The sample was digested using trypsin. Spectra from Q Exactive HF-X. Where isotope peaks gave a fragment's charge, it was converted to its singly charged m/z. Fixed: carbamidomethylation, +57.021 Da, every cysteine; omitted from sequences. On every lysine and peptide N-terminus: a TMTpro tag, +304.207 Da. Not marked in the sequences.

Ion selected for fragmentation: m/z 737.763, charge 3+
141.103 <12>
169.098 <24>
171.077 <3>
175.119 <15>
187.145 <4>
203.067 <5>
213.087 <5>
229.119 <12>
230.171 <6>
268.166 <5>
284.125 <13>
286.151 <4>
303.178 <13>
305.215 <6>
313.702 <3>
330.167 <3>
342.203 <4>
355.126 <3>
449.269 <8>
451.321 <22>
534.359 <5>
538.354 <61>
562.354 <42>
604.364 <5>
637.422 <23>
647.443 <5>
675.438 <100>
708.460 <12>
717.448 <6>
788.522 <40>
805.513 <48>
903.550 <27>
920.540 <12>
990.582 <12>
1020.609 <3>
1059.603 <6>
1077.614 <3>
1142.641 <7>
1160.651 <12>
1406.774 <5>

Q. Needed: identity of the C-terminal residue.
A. K, that is, lysine.

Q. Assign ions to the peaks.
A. y1 +K = 451.321 | y2 +S = 538.354 | y3 +V = 637.422 | y4 +A = 708.460 | y5 +P = 805.513 | y6 +D = 920.540 | b2 +GS = 449.269 | b3 +L = 562.354 | b4 +L = 675.438 | b5 +I = 788.522 | b6 +D = 903.550 | b7 +S = 990.582 | b8 +S = 1077.614 | b11 +TID = 1406.774 | b8-H2O = 1059.603 | b9-H2O = 1160.651 | a3 = 534.359 | a4 = 647.443 | int. PA-CO = 141.103 | int. PA = 169.098 | int. DS = 203.067 | int. DP = 213.087 | int. ID = 229.119 | int. PAV = 268.166 | int. DPA = 284.125 | int. TID = 330.167 | int. LID = 342.203 | cleaved tag = 305.215

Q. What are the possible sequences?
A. GSLLIDSSTIDPAVSK [almost certain]

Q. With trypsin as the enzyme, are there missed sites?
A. Missed sites: 0.